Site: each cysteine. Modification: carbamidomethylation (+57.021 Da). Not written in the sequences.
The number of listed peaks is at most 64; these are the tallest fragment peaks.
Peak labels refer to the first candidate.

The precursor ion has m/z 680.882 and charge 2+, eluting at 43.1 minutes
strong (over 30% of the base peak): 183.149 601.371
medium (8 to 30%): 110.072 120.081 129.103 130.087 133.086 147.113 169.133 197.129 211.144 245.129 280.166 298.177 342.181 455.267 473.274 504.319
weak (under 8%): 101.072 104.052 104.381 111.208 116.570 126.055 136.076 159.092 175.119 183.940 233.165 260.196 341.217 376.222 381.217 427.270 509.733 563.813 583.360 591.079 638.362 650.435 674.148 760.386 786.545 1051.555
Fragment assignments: y1 +K at 147.11; y2 +L at 260.20; y4 +PF at 504.32; y5 +P at 601.37; y9 at 1051.56; b2 +VP at 197.13; b7 at 760.39; y1-H2O at 129.10; y1-NH3 at 130.09; a2 at 169.13; PL-CO internal at 183.15; PL internal at 211.14; PF internal at 245.13; PLS-H2O internal at 280.17; PLS internal at 298.18; PPF internal at 342.18; PPFL internal at 455.27; imm(F) at 120.08
Peptide: VPLSTFDPPFLK (secure)
PTMs: none; Formula: C67H101N13O17; Calculated monoisotopic mass: 1359.7438 Da; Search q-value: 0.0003

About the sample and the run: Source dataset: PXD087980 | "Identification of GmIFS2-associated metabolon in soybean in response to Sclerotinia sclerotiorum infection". In terms of species, the sample is from Glycine max. The study looks for proteins that associate with soybean isoflavone synthase 2 (GmIFS2) in stems infected with Sclerotinia sclerotiorum, to characterise the isoflavonoid metabolon linked to glyceollin biosynthesis. GmIFS2-YFP transgenic plants were pulled down with anti-GFP beads and compared with wild-type extracts spiked with recombinant YFP, with three biological replicates per group. The sample: strain: Williams 82; material: stem; genotype: GmIFS2-YFP transgenic; treatment: Sclerotinia sclerotiorum infection; extract: anti-GFP co-immunoprecipitation. The protease here was trypsin. The measurements were made on Q Exactive.